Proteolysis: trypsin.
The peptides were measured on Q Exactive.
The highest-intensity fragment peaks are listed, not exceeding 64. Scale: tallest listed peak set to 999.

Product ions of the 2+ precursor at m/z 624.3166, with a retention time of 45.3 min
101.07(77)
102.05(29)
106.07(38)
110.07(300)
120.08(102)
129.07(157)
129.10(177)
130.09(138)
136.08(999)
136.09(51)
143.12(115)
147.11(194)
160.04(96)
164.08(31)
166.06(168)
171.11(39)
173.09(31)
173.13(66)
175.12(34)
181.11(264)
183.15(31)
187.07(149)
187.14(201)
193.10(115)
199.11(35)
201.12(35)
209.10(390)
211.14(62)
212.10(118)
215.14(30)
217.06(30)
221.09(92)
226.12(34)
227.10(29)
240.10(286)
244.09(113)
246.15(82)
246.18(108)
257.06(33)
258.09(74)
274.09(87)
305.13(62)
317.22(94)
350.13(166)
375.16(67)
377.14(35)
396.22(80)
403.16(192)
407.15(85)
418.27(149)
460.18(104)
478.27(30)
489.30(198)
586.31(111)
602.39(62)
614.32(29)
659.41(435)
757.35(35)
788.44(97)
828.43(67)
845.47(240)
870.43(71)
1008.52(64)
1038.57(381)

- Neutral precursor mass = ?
  It comes to 1246.619 Da, via (m/z − 1.00728) × 2.

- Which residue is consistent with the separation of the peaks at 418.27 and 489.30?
  It works out to 71.03, which fits alanine (A) (residue mass 71.04).

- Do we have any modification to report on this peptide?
  Yes, it bears cyclisation to pyroglutamate on the N-terminus.

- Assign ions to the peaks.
  147.11 is y1, 246.18 is y2, 317.22 is y3, 418.27 is y4, 489.30 is y5, 602.39 is y6, 659.41 is y7, 845.47 is y9, 1008.52 is y10, 240.10 is b2, 403.16 is b3, 460.18 is b4, 129.10 is y1-H2O, 130.09 is y1-NH3, 212.10 is a2, 375.16 is a3, 143.12 is int(GI-CO), 171.11 is int(GI), 173.09 is int(AT), 187.07 is int(GE), 193.10 is int(YG-CO), 221.09 is int(YG), 244.09 is int(GEG), 350.13 is int(YGE), 407.15 is int(YGEG), 101.07 is imm(Q), 102.05 is imm(E), 136.08 is imm(Y)

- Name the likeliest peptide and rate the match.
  {"(pyro)-QQYGEGIATAVK": "near certain, 99%"}

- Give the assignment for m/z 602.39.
  At m/z 602.39: y6, corresponding to the last 6 residues (IATAVK), charge 1+.

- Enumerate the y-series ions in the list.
  y1, y2, y3, y4, y5, y6, y7, y9 and y10.

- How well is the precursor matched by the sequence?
  By calculation the m/z is 624.3170, which means an error of -0.6 ppm.